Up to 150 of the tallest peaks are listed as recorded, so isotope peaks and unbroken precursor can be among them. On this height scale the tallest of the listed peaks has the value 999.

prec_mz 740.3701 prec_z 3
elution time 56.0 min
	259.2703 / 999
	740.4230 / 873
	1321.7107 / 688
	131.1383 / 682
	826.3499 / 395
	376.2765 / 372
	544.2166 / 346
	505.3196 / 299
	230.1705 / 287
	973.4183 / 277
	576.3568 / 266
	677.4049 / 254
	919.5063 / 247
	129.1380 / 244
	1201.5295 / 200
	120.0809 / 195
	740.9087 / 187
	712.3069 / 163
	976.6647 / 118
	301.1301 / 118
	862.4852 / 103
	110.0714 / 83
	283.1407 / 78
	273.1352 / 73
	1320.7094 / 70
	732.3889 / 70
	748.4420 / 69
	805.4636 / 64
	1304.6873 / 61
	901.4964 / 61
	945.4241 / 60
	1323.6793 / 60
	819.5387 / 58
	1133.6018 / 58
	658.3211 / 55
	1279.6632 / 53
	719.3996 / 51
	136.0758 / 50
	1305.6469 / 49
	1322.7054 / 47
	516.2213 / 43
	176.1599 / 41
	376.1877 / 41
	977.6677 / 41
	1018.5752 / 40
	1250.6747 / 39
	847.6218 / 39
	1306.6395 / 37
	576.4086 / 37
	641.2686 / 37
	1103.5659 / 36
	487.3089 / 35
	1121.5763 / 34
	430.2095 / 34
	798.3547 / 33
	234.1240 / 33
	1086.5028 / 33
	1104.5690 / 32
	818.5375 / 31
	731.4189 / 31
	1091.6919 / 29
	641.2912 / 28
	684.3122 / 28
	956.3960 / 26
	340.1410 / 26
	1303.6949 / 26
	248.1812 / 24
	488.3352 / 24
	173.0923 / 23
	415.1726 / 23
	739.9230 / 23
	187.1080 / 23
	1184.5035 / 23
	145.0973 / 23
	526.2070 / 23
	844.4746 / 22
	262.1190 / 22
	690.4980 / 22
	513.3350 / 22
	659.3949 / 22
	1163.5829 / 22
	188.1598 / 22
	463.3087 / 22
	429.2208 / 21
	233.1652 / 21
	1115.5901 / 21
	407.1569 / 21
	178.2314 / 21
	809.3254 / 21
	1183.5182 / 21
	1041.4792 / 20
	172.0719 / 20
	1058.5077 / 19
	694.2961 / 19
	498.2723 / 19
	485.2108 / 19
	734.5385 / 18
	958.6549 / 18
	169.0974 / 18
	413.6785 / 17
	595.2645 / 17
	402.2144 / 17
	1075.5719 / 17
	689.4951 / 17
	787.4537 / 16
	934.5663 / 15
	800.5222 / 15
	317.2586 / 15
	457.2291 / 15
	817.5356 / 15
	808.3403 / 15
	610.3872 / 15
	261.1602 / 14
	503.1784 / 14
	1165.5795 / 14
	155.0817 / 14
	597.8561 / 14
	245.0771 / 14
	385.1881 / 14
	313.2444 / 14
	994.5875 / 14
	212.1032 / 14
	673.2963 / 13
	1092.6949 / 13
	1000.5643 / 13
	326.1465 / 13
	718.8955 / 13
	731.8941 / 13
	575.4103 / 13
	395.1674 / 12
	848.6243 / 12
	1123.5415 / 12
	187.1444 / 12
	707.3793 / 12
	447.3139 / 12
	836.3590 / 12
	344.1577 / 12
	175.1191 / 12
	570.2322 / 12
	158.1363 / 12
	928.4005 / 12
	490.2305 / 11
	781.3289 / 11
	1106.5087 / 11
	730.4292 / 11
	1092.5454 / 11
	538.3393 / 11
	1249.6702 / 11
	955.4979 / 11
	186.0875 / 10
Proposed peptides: {"HYGGEPANFLDVGGGATAEK[TMT6plex]": "almost certain"}
PTMs: a TMT 6/10/11-plex tag on K20 | Formula: C95[13C]4H148N25[15N]O32 | Calculated mass: 2218.0858 Da | Intensity explained: 56% | Cleavages seen: 17 of 19 | Organism: Bacillus subtilis | Precursor neutral mass: 2218.088 Da
Ion assignments: 110.0714 (H immonium), 120.0809 (F immonium), 129.1380 (reporter), 131.1383 (reporter), 136.0758 (Y immonium), 145.0973 (int AT-CO), 155.0817 (int AT-H2O), 169.0974 (int PA), 172.0719 (int GGG), 173.0923 (int AT), 186.0875 (int AN), 230.1705 (intact tag), 233.1652 (int FL-CO), 234.1240 (int NF-CO), 261.1602 (int FL), 262.1190 (int NF), 273.1352 (a2+), 283.1407 (int PAN), 301.1301 (b2+), 340.1410 (b3-H2O+), 376.1877 (int FLD), 376.2765 (y1+), 407.1569 (int YGGE), 413.6785 (b8++), 415.1726 (b4+), 430.2095 (int PANF), 487.3089 (y2-H2O+), 490.2305 (int NFLD), 505.3196 (y2+), 516.2213 (a5+), 526.2070 (b5-H2O+), 544.2166 (b5+), 576.3568 (y3+), 641.2686 (b6+), 658.3211 (int PANFLD), 659.3949 (y4-H2O+), 677.4049 (y4+), 684.3122 (a7+), 694.2961 (b7-H2O+), 712.3069 (b7+), 730.4292 (y5-H2O+), 731.4189 (y5-NH3+), 748.4420 (y5+), 787.4537 (y6-H2O+), 798.3547 (a8+), 805.4636 (y6+), 808.3403 (b8-H2O+), 809.3254 (b8-NH3+), 826.3499 (b8+), 844.4746 (y7-H2O+), 862.4852 (y7+), 901.4964 (y8-H2O+), 919.5063 (y8+), 945.4241 (a9+), 956.3960 (b9-NH3+), 973.4183 (b9+), 1000.5643 (y9-H2O+), 1018.5752 (y9+), 1058.5077 (a10+), 1086.5028 (b10+), 1115.5901 (y10-H2O+), 1133.6018 (y10+), 1183.5182 (b11-H2O+), 1184.5035 (b11-NH3+), 1201.5295 (b11+)

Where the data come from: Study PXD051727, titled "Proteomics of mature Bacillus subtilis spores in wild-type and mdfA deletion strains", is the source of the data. Material from Bacillus subtilis PY79 was analysed. Peptides were produced with trypsin as the protease. Run on Orbitrap Fusion.